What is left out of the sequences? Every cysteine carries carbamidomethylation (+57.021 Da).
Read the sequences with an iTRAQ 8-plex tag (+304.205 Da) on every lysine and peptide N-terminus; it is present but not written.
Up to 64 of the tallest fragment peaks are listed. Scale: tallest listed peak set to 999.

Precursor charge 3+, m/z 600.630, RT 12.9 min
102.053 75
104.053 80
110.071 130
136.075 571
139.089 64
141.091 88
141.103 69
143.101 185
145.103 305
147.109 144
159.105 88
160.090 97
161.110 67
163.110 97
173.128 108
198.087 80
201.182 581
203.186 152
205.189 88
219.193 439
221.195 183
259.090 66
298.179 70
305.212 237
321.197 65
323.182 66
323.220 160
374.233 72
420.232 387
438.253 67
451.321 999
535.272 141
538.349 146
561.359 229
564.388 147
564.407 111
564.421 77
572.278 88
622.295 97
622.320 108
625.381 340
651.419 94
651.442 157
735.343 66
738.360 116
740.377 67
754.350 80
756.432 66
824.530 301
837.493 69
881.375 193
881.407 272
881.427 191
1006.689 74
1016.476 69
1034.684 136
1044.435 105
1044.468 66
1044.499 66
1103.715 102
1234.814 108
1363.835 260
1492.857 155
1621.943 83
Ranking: {"DN[Deamidated]SMAGYMSSK": "98%"}
PTMs: deamidation on N2 | Monoisotopic mass: 1798.8691 Da | Matched intensity: 34% | Bond coverage: 8 of 10 | Observed mass: 1798.868 Da | Order taken from the database: M4-G6
Explained peaks: 451.321 [y1 +K]; 538.349 [y2 +S]; 625.381 [y3 +S]; 756.432 [y4 +M]; 420.232 [b1 +D]; 535.272 [b2 +N[Deamidated]]; 622.295 [b3 +S]; 881.407 [b6 +MAG]; 1044.468 [b7 +Y]; 735.343 [b4-18]; 1016.476 [a7]; 104.053 [imm(M)]; 136.075 [imm(Y)]; 305.212 [cleaved tag]

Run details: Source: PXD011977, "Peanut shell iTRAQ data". Species sampled: Arachis hypogaea. Sample details: run type: fraction series; material: shell; extract: high-pH reversed-phase peptide fraction; itraq channels: mixed treatment conditions. The protease used was trypsin. Data were collected on TripleTOF 5600.